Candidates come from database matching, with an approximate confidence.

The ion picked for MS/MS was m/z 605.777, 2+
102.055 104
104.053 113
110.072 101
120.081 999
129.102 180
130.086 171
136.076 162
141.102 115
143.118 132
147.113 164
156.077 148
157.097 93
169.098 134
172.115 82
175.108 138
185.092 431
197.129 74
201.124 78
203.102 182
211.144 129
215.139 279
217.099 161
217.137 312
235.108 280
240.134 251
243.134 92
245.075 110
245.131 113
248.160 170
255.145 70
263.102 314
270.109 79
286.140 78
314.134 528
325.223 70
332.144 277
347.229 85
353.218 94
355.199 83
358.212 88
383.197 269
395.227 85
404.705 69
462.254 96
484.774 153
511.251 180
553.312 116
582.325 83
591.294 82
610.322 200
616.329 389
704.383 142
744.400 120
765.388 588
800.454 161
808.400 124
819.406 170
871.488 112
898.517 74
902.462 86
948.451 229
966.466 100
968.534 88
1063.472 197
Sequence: FDEDLEDVTK (prob. 0.99)
Modifications: none
Formula: C52H79N11O22
Calculated mass: 1209.5401 Da
Bond coverage: 9 of 9
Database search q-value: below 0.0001
Observed mass: 1209.539 Da
Residues whose order the peaks leave open: none
Ion assignments:
ion	m/z
Imm-E	102.055
Imm-F	120.081
y(1)-H2O	129.102
y(1)-NH3	130.086
y(1)	147.113
a(2)	235.108
y(2)	248.160
b(2)	263.102
y(3)	347.229
y(4)	462.254
y(5)	591.294
y(6)	704.383
y(7)	819.406
y(8)	948.451
y(9)	1063.472

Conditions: The proteins were cleaved with trypsin. The spectra were recorded with HCD fragmentation.